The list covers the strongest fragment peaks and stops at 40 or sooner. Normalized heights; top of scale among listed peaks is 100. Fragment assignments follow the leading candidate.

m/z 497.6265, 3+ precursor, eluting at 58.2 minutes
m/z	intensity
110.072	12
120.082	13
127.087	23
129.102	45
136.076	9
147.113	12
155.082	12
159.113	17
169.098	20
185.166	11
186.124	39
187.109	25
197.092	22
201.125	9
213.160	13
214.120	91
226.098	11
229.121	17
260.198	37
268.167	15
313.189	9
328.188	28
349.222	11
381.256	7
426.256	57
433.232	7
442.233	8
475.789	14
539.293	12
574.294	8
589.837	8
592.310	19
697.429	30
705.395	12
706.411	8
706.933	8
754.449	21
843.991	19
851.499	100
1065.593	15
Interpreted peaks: 147.113: y1, 260.198: y2, 697.429: y6, 349.222: y6++, 754.449: y7, 851.499: y8, 426.256: y8++, 475.789: y9++, 1065.593: y10, 589.837: y11++, 214.120: b2, 313.189: b3, 129.102: y1-H2O, 197.092: b2-NH3, 186.124: a2, 127.087: int. PG-CO, 155.082: int. PG, 185.166: int. VL-CO, 201.125: int. LD-CO, 213.160: int. VL, 229.121: int. LD, 328.188: int. VLD, 442.233: int. NVLD, 592.310: int. PGPPKD
Match: VNVLDVPGPPKDLK
Match confidence: 0.99
Close rivals: none in contention
Mods: none; Chemical formula: C68H115N17O20; Cleavages seen: 9 of 13; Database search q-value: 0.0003; Residues the ladder does not order: V1-N2, P9-D12

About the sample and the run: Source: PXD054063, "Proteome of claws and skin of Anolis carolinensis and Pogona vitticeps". Species listed for the study: Anolis carolinensis and Pogona vitticeps. Recorded for this sample: material: back skin. Proteolysis: trypsin. Data were collected with HCD fragmentation on Orbitrap Exploris 480.